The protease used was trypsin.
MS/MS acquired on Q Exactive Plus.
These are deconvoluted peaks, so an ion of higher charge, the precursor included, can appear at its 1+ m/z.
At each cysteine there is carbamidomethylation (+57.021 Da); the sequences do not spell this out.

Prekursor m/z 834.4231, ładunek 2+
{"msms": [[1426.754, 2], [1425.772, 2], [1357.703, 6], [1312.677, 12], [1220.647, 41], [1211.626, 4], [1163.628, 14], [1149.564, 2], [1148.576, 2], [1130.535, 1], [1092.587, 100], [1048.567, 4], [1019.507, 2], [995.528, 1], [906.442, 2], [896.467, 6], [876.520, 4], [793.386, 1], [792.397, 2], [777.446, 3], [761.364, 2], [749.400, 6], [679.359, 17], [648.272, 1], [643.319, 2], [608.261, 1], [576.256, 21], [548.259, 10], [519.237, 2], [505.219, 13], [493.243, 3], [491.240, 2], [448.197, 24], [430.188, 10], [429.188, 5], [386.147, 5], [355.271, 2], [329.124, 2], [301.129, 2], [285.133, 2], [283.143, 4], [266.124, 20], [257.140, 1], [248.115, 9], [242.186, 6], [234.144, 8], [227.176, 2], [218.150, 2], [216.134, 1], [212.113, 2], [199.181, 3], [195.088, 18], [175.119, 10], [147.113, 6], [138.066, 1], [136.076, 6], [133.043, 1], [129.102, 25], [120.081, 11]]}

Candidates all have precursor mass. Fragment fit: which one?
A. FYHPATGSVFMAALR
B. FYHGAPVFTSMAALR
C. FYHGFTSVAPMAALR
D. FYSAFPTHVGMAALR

B (FYHGAPVFTSMAALR).

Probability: 0.99
Marked peaks: 120.081 is imm. F | 136.076 is imm. Y | 175.119 is y1 | 195.088 is internal-HG | 266.124 is internal-HGA | 283.143 is a2 | 301.129 is internal-YH | 429.188 is internal-YHGA | 430.188 is b3-H2O | 448.197 is b3 | 505.219 is b4 | 548.259 is a5 | 576.256 is b5 | 679.359 is y13^2 | 749.400 is y7 | 896.467 is y8 | 995.528 is y9 | 1092.587 is y10 | 1163.628 is y11 | 1220.647 is y12 | 1357.703 is y13